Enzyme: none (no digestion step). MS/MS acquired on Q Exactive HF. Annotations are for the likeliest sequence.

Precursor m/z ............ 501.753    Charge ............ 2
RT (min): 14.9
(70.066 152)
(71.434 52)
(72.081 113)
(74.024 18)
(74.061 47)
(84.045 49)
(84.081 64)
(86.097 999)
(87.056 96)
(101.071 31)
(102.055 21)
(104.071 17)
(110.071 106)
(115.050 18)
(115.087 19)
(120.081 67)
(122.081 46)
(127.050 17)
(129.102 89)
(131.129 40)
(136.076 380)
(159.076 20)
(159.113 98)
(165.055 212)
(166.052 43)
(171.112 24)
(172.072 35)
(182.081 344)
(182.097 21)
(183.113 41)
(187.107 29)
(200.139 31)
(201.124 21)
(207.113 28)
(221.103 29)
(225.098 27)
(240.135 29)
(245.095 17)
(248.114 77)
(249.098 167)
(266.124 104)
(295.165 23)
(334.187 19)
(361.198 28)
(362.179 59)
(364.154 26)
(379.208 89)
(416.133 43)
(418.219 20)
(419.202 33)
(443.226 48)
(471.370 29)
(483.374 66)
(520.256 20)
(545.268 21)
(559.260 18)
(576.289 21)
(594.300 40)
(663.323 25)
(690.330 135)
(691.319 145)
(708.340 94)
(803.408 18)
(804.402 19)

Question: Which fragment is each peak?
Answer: 74.061 immonium T | 84.045 immonium Q-NH3 | 86.097 immonium L/I | 87.056 immonium N | 101.071 a1 | 110.071 immonium H | 136.076 immonium Y | 159.076 internal GT | 171.112 internal IG | 172.072 internal GN | 182.081 y1 | 248.114 b2-H2O | 249.098 b2-NH3 | 266.124 b2 | 295.165 y2 | 361.198 b3-H2O | 362.179 b3-NH3 | 379.208 b3 | 418.219 b4-H2O | 419.202 b4-NH3 | 520.256 b5-NH3 | 576.289 b6-H2O | 594.300 b6 | 690.330 b7-H2O | 691.319 b7-NH3 | 708.340 b7 | 803.408 b8-H2O | 804.402 b8-NH3

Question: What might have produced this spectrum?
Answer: QHIGTGNLY (very high)